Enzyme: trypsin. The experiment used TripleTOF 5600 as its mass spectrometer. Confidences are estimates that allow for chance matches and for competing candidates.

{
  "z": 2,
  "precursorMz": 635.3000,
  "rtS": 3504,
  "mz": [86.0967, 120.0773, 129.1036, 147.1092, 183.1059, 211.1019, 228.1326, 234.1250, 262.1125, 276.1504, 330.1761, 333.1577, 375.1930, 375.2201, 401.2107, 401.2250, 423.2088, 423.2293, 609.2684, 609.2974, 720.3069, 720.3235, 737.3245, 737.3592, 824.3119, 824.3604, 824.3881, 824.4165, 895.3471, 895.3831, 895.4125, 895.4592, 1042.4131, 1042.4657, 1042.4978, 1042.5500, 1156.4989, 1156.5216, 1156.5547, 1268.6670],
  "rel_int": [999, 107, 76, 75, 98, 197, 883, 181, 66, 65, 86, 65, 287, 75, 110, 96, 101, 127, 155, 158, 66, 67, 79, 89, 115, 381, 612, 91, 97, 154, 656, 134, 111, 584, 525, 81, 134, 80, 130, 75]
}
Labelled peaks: 86.10 imm. L/I, 228.13 b2, 895.41 y8, 824.39 y7, 1042.50 y9, 375.19 b3, 211.10 b2-NH3, 609.30 y5, 423.23 y3, 737.36 y6, 1156.52 y10, 129.10 y1-H2O, 147.11 y1, 720.32 y6-NH3, 276.15 y2, 333.16 NFA internal
Leading candidate: INFASQGEFEK
Conf.: 0.99
Modifications: none | Chemical formula: C57H84N14O19 | Calculated mass: 1268.6037 Da | Mass error: -14.4 ppm | Explained intensity: 60% | Order not shown by the fragments: G7-E8